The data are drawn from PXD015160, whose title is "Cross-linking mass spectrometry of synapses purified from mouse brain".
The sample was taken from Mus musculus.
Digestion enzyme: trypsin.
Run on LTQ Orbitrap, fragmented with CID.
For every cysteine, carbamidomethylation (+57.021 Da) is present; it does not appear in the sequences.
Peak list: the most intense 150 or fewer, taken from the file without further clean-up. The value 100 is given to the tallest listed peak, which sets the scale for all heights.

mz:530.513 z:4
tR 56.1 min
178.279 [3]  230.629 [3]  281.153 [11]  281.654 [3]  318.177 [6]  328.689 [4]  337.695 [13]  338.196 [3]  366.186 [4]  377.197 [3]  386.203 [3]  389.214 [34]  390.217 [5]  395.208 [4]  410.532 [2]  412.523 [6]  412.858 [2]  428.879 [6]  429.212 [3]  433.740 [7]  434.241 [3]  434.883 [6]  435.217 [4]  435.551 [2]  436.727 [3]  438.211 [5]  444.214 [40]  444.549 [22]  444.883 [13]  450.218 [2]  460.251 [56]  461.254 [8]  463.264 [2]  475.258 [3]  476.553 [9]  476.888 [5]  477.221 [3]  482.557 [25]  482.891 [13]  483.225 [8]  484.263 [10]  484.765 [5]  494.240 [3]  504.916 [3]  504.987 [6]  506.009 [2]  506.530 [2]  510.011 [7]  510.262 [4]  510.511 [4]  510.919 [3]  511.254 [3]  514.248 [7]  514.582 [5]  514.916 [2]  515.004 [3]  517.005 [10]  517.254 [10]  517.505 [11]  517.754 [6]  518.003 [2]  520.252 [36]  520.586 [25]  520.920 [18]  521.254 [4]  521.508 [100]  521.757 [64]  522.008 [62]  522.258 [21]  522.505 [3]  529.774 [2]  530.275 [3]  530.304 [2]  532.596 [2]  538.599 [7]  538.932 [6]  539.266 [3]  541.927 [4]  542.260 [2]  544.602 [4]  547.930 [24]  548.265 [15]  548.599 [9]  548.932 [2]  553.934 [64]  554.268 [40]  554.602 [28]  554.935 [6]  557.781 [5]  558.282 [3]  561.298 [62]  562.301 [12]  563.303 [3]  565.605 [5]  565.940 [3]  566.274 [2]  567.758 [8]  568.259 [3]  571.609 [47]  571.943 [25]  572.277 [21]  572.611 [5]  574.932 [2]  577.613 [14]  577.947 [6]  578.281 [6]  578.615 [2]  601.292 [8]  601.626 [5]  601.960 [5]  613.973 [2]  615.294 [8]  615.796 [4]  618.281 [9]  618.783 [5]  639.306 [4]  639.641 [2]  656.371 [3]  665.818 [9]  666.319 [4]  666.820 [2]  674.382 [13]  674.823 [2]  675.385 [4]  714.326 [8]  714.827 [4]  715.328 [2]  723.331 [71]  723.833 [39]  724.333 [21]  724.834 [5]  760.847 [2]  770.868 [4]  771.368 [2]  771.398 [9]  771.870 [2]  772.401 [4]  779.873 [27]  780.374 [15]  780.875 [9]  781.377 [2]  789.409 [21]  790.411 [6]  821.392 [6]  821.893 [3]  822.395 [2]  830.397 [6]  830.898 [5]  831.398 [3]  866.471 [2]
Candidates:
- KLHTTGDLTM(ox)DTDLTAANGK, probability 0.99
Modifications: oxidation on M10 | Bonds covered: 12 of 19 | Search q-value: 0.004 | Species: Mus musculus | Neutral mass: 2118.023 Da | Cleavage: one end was not made by the enzyme
Assigned peaks: y(3) 318.177, y(4) 389.214, y(5) 460.251, y(5)++ 230.629, y(6) 561.298, y(6)++ 281.153, y(7) 674.382, y(7)++ 337.695, y(8) 789.409, y(8)++ 395.208, b(7)++ 377.197, b(8) 866.471, b(8)++ 433.740, b(9)++ 484.263, b(10)++ 557.781, b(11)++ 615.294, b(11)+++ 410.532, b(12)++ 665.818, b(12)+++ 444.214, b(13)++ 723.331, b(13)+++ 482.557, b(14)++ 779.873, b(14)+++ 520.252, b(15)++ 830.397, b(15)+++ 553.934, b(16)+++ 577.613, b(17)+++ 601.292, b(18)+++ 639.306, y(7)-H2O 656.371, y(7)-H2O++ 328.689, y(8)-H2O 771.398, y(8)-H2O++ 386.203, y(9)-H2O++ 436.727, y(10)-H2O++ 494.240, y(11)-H2O++ 567.758, y(12)-H2O++ 618.281, y(13)-H2O++ 674.823, y(15)-H2O++ 760.847, b(4)-NH3 463.264, b(9)-H2O++ 475.258, b(13)-H2O++ 714.326, b(14)-H2O++ 770.868, b(15)-H2O++ 821.392, y(6)++ isotope 281.654, y(7)++ isotope 338.196, y(4) isotope 390.217, b(8)++ isotope 434.241, b(12)+++ isotope 444.549, b(12)+++ 2nd isotope 444.883, y(5) isotope 461.254, b(13)+++ isotope 482.891, b(13)+++ 2nd isotope 483.225, b(9)++ isotope 484.765, b(14)+++ isotope 520.586, b(14)+++ 2nd isotope 520.920, b(14)+++ 3rd isotope 521.254, b(15)+++ isotope 554.268, b(15)+++ 2nd isotope 554.602, b(15)+++ 3rd isotope 554.935, b(10)++ isotope 558.282, y(6) isotope 562.301, y(6) 2nd isotope 563.303, y(11)-H2O++ isotope 568.259, b(16)+++ isotope 577.947, b(16)+++ 2nd isotope 578.281, b(16)+++ 3rd isotope 578.615, b(17)+++ isotope 601.626, b(17)+++ 2nd isotope 601.960, b(11)++ isotope 615.796, y(12)-H2O++ isotope 618.783, b(18)+++ isotope 639.641, b(12)++ isotope 666.319, b(12)++ 2nd isotope 666.820, y(7) isotope 675.385, b(13)-H2O++ isotope 714.827, b(13)-H2O++ 2nd isotope 715.328, b(13)++ isotope 723.833, b(13)++ 2nd isotope 724.333, b(13)++ 3rd isotope 724.834, b(14)-H2O++ isotope 771.368, b(14)-H2O++ 2nd isotope 771.870, y(8)-H2O isotope 772.401, b(14)++ isotope 780.374, b(14)++ 2nd isotope 780.875, b(14)++ 3rd isotope 781.377, y(8) isotope 790.411, b(15)-H2O++ isotope 821.893, b(15)-H2O++ 2nd isotope 822.395, b(15)++ isotope 830.898, b(15)++ 2nd isotope 831.398